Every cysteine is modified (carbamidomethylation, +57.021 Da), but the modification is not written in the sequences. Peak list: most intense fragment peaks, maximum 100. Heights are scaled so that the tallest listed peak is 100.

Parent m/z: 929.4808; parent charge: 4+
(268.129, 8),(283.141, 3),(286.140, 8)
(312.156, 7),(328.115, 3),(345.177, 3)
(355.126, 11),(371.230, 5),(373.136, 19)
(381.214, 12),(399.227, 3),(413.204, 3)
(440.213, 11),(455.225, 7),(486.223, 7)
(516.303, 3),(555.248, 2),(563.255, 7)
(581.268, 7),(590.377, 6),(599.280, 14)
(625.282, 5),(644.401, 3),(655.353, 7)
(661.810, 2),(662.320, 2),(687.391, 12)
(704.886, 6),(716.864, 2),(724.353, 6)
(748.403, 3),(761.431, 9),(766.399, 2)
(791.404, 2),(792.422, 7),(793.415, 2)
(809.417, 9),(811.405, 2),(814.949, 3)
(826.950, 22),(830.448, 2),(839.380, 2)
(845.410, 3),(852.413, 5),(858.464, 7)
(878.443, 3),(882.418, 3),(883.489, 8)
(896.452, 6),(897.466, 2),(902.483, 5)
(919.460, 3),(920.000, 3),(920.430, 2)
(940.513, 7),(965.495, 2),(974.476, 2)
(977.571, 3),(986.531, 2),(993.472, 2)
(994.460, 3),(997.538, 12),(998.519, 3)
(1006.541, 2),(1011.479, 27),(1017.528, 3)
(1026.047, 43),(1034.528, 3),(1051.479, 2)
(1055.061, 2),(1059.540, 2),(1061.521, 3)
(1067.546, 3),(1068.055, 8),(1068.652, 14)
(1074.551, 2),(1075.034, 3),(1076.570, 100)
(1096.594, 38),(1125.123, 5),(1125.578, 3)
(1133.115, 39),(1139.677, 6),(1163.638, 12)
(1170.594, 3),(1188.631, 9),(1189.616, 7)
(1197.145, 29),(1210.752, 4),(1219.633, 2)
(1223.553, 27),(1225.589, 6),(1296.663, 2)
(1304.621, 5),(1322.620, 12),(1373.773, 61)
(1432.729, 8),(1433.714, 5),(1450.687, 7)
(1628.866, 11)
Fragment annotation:
y12^2: 655.353
y13^2: 704.886
y14^2: 761.431
y15^2: 826.950
y16^2: 883.489
y17^2: 940.513
y18^2: 997.538
y19^2: 1026.047
y20^2: 1076.570
y21^2: 1133.115
y22^2: 1197.145
b5: 455.225
b7: 599.280
b9: 809.417
b10: 896.452
b11: 1011.479
b13: 1223.553
b14: 1322.620
b15: 1450.687
y9-NH3: 1006.541
y19-NH3^2: 1017.528
y20-NH3^2: 1068.055
y22-NH3^2: 1188.631
b7-H2O: 581.268
b9-H2O: 791.404
b10-H2O: 878.443
b11-H2O: 993.472
b11-NH3: 994.460
b14-H2O: 1304.621
int GPQ: 283.141
int PDV: 312.156
int DPD: 328.115
int LVAS: 371.230
int PLSD: 413.204
int PDVQ: 440.213
int PLSDPD: 625.282
Putative peptide: TAGPQGSPLSDPDVQITGNNIMLVASQPALQGPERR (confidence 0.90)
Mods: none; Elemental formula: C157H260N48O54S; Calculated monoisotopic mass: 3713.8795 Da; Bonds covered: 17 of 35; Neutral mass: 3713.894 Da

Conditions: The sample was taken from Homo sapiens. Recorded for this sample: material: lung tissue; clinical group: lung adenocarcinoma tumor; method: nanoLC-MS/MS, Q Exactive Plus, data-dependent, label-free. Fragmented using HCD.